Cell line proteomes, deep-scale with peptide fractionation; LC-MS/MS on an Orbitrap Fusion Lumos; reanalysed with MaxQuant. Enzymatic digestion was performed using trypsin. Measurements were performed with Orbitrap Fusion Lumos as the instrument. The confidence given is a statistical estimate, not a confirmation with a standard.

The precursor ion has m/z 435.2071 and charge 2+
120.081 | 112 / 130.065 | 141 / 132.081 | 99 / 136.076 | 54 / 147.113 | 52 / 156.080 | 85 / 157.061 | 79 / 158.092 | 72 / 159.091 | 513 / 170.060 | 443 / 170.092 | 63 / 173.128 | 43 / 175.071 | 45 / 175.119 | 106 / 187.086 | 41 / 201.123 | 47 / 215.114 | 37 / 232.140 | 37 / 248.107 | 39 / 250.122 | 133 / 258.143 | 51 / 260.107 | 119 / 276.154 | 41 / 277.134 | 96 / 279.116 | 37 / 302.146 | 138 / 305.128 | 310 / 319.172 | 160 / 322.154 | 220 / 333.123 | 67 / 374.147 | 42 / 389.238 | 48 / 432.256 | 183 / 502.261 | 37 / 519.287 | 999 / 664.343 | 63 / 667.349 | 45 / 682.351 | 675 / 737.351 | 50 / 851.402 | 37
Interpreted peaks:
  147.113 y1 +K
  276.154 y2 +E
  389.238 y3 +L
  667.349 y5 +FM
  258.143 y2-H2O
  502.261 y4-H2O
  175.071 a2
  120.081 immonium F
Sequence: SDFMLEK
Chance of being right: 0.90
Could also be: n/a
Calculated mass: 868.4001 Da
Error: -0.5 ppm
Share of listed intensity explained: 8%
Bonds covered: 4 of 6
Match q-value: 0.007
Residues the ladder does not order: S1-D2, F3-M4